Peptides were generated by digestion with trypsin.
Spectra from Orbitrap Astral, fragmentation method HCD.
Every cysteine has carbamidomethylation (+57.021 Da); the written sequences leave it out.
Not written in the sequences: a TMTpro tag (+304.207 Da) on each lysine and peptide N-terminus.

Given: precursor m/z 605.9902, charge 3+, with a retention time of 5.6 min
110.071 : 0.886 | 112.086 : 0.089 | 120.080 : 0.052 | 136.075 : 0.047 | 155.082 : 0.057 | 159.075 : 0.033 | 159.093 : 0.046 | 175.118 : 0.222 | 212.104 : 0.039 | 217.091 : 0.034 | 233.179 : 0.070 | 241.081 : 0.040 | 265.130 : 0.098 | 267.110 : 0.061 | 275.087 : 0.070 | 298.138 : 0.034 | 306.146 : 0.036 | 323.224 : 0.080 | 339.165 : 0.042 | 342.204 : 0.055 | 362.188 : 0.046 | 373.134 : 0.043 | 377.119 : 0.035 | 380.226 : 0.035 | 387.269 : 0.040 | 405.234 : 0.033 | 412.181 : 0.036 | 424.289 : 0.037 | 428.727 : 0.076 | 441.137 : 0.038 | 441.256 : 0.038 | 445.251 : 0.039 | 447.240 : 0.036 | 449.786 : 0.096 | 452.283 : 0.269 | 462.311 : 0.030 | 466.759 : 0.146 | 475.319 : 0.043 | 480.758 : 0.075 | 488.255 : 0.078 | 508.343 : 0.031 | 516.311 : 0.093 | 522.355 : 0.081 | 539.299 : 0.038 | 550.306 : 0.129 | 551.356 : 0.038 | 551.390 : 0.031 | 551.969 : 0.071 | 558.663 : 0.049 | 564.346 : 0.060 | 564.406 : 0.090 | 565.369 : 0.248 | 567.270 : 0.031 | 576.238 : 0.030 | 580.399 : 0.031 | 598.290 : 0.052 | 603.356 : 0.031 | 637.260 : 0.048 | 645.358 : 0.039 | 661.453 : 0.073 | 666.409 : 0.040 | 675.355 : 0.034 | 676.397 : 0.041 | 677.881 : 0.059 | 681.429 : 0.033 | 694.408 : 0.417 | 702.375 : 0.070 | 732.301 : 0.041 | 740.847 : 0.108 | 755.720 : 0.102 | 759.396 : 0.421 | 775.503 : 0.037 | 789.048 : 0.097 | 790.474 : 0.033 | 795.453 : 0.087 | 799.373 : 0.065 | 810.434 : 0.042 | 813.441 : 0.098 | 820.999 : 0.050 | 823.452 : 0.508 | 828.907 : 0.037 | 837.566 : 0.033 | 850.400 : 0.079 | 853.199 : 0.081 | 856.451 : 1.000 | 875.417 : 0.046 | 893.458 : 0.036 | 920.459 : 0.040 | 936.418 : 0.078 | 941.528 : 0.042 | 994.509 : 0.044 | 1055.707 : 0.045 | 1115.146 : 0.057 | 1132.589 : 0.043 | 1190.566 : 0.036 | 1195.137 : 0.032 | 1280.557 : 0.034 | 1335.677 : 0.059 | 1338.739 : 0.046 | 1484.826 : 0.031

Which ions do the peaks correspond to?
175.118,y1 +R
387.269,y3 +VL
516.311,y4 +E
645.358,y5 +E
702.375,y6 +G
759.396,y7 +G
856.451,y8 +P
428.727,y8^2
452.283,b1 +F
565.369,b2 +L
694.408,b3 +E
823.452,b4 +E
480.758,b5^2 +H
488.255,y9-H2O^2
676.397,b3-H2O
424.289,a1
666.409,a3
795.453,a4
155.082,internal-PG
212.104,internal-PGG
267.110,internal-EH
342.204,internal-EVL
373.134,internal-GGEE
110.071,imm. H
112.086,imm. R-NH3
120.080,imm. F

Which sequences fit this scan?
FLEEHPGGEEVLR
Confidence in the match: 99%

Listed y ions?
y1, y3, y4, y5, y6, y7 and y8.

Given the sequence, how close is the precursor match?
theoretical_mz=605.9902; error=0.0 ppm.

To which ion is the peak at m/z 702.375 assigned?
At m/z 702.375 the ion is y6, which denotes the last 6 residues (GEEVLR), charge 1+.

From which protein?
Cytochrome b5 (CYB5A, P00167), residues 40 to 52.